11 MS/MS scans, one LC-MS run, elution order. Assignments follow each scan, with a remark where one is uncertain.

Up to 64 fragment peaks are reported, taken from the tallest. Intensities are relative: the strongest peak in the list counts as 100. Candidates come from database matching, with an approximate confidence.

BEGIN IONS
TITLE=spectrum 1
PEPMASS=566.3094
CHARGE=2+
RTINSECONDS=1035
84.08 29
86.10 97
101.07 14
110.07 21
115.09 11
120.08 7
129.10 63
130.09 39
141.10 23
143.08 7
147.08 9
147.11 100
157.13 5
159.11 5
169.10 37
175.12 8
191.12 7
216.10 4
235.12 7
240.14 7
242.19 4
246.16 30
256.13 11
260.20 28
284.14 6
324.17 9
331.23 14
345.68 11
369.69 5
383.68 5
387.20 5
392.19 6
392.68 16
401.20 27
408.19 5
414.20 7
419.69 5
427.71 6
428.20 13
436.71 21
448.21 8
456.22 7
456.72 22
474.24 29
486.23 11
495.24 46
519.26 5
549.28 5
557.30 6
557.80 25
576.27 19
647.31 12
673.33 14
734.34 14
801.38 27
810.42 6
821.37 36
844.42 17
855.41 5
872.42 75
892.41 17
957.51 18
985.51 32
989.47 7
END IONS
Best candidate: NTRETAQAIK (prob. 99%)
Theoretical neutral mass: 1130.6044 Da
Measured neutral mass: 1130.604 Da
Explained peaks:
84.08: imm. K-NH3
86.10: imm. L/I
101.07: imm. Q
129.10: y1-H2O
130.09: y1-NH3
147.11: y1
216.10: b2
242.19: y2-H2O
260.20: y2
331.23: y3
387.20: internal TRE
392.19: b7-H2O^2
392.68: b7-NH3^2
401.20: b7^2
427.71: b8-H2O^2
428.20: b8-NH3^2
436.71: b8^2
557.30: parent-H2O^2
557.80: parent-NH3^2
673.33: b6
801.38: b7
844.42: a8
872.42: b8
957.51: a9
985.51: b9
Likely co-fragmented peptide: AAPASSAGASDAR [z=2] - b2 143.08, y1 175.12, b3 240.14, y2 246.16, y5 519.26, y6 576.27, y7 647.31, y8 734.34, y9 821.37, y10 892.41

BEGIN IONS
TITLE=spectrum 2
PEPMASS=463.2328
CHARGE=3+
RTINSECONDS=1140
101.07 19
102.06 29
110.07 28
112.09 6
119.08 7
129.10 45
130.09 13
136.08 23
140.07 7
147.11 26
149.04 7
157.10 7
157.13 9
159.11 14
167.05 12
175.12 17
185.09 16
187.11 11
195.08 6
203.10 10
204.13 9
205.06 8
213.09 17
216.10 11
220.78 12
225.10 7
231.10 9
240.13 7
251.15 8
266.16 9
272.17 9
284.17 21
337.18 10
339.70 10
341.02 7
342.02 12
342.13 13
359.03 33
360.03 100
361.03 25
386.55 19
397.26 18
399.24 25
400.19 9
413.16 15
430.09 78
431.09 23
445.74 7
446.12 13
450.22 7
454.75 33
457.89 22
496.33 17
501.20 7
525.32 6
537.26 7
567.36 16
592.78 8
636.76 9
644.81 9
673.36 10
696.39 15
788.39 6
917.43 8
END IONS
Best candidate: VSQGVEDGPDTKR (prob. 90%)
Theoretical neutral mass: 1386.6739 Da
Measured neutral mass: 1386.677 Da
Explained peaks:
101.07: imm. Q
102.06: imm. E
112.09: imm. R-NH3
159.11: a2
175.12: y1
187.11: b2
337.18: y6^2
450.22: y8-H2O^2
537.26: y10^2
592.78: y11-NH3^2
644.81: y12^2
673.36: y6
788.39: y7
917.43: y8

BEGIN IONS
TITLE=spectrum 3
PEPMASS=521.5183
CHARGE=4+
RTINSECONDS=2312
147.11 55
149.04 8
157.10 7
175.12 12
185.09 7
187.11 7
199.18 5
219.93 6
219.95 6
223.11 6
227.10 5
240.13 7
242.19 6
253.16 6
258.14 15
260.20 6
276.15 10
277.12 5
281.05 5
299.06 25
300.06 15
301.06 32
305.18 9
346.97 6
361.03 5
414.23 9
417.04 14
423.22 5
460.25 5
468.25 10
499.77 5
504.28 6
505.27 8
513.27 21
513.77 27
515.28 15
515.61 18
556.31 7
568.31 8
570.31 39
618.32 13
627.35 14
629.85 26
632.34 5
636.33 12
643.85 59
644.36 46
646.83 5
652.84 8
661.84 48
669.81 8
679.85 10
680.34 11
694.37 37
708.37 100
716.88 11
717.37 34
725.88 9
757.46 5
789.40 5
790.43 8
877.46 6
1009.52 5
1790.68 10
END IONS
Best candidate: MREIVHIQAGQCGNQIGTK (prob. 90%)
Theoretical neutral mass: 2082.0463 Da
Measured neutral mass: 2082.044 Da
Explained peaks:
147.11: y1
305.18: y3
504.28: b8^2
568.31: b10^2
632.34: b11^2

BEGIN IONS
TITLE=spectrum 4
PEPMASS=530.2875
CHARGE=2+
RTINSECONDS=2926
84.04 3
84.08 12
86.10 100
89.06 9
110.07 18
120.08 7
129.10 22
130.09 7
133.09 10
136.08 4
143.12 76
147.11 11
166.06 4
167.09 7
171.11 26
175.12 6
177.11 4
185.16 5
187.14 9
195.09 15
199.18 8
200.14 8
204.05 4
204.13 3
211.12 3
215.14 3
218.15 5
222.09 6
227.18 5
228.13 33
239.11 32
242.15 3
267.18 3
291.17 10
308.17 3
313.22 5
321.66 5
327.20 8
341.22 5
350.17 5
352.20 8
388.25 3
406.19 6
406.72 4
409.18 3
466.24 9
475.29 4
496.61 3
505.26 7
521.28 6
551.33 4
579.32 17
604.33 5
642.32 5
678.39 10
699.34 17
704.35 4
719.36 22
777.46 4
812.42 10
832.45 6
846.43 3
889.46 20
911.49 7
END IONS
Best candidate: GLGLDESGLAK (prob. 99%)
Theoretical neutral mass: 1058.5608 Da
Measured neutral mass: 1058.560 Da
Explained peaks:
84.04: imm. E-H2O
84.08: imm. K-NH3
86.10: imm. L/I
129.10: y1-H2O
130.09: y1-NH3
143.12: a2
147.11: y1
171.11: b2
200.14: a3
218.15: y2
228.13: b3
242.15: internal GLA
313.22: y3-H2O
341.22: b4
388.25: y4
475.29: y5
521.28: parent-H2O^2
604.33: y6
719.36: y7
832.45: y8
889.46: y9

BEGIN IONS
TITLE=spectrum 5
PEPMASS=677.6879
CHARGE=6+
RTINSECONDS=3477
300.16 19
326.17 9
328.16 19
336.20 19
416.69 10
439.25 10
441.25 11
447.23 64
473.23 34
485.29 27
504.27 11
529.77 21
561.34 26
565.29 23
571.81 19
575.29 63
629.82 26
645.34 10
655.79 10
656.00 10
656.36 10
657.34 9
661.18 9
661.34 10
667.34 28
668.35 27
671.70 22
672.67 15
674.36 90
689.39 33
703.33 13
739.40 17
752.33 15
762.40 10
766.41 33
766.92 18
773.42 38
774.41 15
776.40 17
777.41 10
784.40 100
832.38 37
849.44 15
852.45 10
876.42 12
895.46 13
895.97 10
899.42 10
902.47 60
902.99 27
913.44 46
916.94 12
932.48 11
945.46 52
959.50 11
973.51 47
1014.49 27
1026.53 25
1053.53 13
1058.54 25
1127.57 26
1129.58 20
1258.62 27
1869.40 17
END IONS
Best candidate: VHVGDEDFVHLRVFQSLPHENKPLTLSNYQTNKAK (prob. 60%)
Measured neutral mass: 4060.084 Da
Explained peaks:
336.20: b3
561.34: y5
575.29: y10-NH3^2
661.18: y34^6
661.34: y34^6+i
689.39: y6
739.40: y13^2
752.33: b7
852.45: y7
1053.53: y9

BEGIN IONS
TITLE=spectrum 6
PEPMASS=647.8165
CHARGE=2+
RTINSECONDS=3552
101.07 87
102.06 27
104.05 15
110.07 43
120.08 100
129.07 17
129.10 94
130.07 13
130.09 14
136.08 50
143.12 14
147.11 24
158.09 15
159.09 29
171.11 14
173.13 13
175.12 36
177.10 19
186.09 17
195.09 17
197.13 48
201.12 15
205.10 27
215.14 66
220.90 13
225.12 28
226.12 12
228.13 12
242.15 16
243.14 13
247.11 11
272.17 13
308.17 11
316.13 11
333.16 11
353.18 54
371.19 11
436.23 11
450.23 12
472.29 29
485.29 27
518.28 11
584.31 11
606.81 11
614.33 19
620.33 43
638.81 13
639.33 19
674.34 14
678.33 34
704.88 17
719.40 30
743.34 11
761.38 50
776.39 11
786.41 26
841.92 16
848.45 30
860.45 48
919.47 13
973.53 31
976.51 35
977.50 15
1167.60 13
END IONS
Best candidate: QGFGNLPICM(+15.99)AK (prob. 90%)
Theoretical neutral mass: 1293.6210 Da
Measured neutral mass: 1293.618 Da
Explained peaks:
101.07: a1
104.05: imm. M
120.08: imm. F
129.10: y1-H2O
130.09: y1-NH3
147.11: y1
158.09: a2
186.09: b2
201.12: y2-NH3
316.13: b3-NH3
333.16: b3
614.33: y6-CH4SO
638.81: parent-H2O^2
678.33: y6
Likely co-fragmented peptide: FGLGAEVGISTSR [z=2] - y1 175.12, b2 205.10, y4 450.23, y6 620.33, y7 719.40, y8 848.45, y10 976.51

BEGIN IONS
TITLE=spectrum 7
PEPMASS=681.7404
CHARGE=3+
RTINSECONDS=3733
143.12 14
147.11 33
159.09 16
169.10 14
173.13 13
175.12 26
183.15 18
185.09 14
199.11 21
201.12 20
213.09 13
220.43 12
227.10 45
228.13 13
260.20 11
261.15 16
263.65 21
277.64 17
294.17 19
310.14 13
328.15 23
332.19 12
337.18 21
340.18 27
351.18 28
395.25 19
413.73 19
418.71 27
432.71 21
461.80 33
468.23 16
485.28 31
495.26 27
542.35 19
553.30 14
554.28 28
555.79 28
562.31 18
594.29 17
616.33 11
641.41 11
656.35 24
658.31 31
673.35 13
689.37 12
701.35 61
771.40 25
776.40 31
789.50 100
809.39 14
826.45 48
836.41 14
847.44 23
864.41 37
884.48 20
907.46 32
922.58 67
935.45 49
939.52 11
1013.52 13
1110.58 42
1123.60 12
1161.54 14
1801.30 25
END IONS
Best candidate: RSNAINIGLTTLPPVHVIK (prob. 90%)
Theoretical neutral mass: 2042.2000 Da
Measured neutral mass: 2042.199 Da
Explained peaks:
147.11: y1
260.20: y2
395.25: y7^2
413.73: b8^2
562.31: b11-H2O^2
656.35: b6
789.50: y7
826.45: b8
Likely co-fragmented peptide: RHPYFYAPELLYYANK [z=3] - y2 261.15, b2 294.17, y3 332.19, y4 495.26, b4 554.28, y5 658.31, b5 701.35, y6 771.40, y7 884.48, b7 935.45, y8 1013.52, y9 1110.58

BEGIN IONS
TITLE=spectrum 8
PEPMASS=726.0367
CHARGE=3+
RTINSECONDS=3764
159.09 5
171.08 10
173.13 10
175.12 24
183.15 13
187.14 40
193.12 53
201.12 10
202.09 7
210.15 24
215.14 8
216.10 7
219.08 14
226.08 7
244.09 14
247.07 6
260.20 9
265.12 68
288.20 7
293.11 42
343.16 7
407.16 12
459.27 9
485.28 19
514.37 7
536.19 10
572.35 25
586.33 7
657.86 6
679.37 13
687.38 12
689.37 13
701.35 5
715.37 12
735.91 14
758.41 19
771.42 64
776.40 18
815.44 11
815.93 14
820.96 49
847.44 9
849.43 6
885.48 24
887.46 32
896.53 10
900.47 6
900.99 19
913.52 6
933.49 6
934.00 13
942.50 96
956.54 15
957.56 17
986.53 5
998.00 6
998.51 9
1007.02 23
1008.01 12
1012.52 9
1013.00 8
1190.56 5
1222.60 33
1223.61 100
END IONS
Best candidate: YENEVALRQSVEADINGLR (prob. 99%)
Theoretical neutral mass: 2175.0920 Da
Measured neutral mass: 2175.088 Da
Explained peaks:
175.12: y1
216.10: internal QS
226.08: internal EN-H2O
244.09: internal EN
265.12: a2
288.20: y2
293.11: b2
343.16: internal NEV
407.16: b3
459.27: y4
485.28: internal LRQS
536.19: b4
572.35: y5
679.37: y12^2
687.38: y6
735.91: y13^2
758.41: y7
771.42: y14^2
820.96: y15^2
885.48: y16^2
887.46: y8
933.49: y17-H2O^2
934.00: y17-NH3^2
942.50: y17^2
986.53: y9
998.00: y18-H2O^2
998.51: y18-NH3^2
1007.02: y18^2

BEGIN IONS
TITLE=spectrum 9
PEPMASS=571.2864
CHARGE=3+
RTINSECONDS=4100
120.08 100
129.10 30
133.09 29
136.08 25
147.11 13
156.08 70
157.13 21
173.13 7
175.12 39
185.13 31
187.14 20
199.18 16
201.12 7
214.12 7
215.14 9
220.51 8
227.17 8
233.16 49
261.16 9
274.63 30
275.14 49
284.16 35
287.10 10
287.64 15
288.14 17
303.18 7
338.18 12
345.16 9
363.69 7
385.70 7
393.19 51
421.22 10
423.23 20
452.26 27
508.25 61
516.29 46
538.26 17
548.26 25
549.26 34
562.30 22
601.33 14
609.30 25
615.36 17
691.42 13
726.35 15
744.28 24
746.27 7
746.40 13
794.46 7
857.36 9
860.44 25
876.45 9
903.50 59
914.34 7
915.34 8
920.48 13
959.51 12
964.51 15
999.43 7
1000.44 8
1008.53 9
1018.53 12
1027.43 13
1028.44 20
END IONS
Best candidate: IFGDNFDPDFIKQR (prob. 90%)
Theoretical neutral mass: 1710.8366 Da
Measured neutral mass: 1710.837 Da
Explained peaks:
120.08: imm. F
175.12: y1
233.16: a2
261.16: b2
287.10: internal GDN
303.18: y2
452.26: y7^2
601.33: internal PDFIK
691.42: y5
726.35: y12^2
903.50: y7
1018.53: y8

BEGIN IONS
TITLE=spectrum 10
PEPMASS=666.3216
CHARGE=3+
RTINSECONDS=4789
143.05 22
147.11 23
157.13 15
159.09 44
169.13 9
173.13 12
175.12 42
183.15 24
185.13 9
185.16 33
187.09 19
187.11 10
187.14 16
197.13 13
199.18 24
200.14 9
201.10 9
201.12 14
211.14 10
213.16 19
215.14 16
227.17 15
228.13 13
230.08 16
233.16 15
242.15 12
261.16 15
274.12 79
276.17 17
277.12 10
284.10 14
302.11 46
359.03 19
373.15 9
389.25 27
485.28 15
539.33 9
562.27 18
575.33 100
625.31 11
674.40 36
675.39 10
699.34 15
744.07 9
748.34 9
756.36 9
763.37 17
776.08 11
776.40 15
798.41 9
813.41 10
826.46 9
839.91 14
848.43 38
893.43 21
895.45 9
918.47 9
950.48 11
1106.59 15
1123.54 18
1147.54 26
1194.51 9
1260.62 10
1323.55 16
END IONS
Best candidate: DWALNHLDDNEVWITR (prob. 99%)
Theoretical neutral mass: 1995.9439 Da
Measured neutral mass: 1995.943 Da
Explained peaks:
157.13: internal AL-CO
159.09: imm. W
175.12: y1
185.13: internal AL
187.14: internal IT-CO
197.13: internal IT-H2O
200.14: internal LN-CO
215.14: internal IT
228.13: internal LN
274.12: a2
276.17: y2
284.10: b2-H2O
302.11: b2
373.15: b3
389.25: y3
575.33: y4
674.40: y5
699.34: y11^2
756.36: y12^2
839.91: y14-NH3^2
848.43: y14^2
1147.54: y9
1194.51: b10
1260.62: y10
1323.55: b11

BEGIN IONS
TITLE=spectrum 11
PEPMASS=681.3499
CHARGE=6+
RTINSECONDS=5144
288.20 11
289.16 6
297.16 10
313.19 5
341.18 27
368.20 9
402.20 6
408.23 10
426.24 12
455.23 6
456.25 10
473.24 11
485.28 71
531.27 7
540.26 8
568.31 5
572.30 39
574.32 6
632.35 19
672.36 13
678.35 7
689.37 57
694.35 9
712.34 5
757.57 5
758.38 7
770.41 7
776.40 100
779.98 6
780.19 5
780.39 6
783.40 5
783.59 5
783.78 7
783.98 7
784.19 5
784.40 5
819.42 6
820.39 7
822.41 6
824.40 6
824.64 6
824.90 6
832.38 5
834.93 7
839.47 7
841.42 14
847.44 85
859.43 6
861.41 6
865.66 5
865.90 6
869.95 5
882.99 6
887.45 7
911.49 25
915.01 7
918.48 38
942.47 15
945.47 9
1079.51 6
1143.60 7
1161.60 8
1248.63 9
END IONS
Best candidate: GILTLKYPIEHGIITNWDDMEKIWHHTFYNELR (prob. 60%)
Measured neutral mass: 4082.056 Da
Explained peaks:
288.20: y2
540.26: y8^2
678.35: parent-H2O^6
694.35: y5
758.38: y11^2
822.41: y12^2
824.40: y6-NH3
841.42: y6
942.47: y7
1079.51: y8

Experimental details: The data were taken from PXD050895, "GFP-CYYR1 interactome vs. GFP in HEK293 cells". Species sampled: Homo sapiens. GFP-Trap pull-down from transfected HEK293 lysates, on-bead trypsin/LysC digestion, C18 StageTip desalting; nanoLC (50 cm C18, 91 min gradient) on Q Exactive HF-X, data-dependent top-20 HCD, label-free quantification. Proteins were proteolysed with trypsin. Instrument and fragmentation method: Q Exactive HF-X, HCD.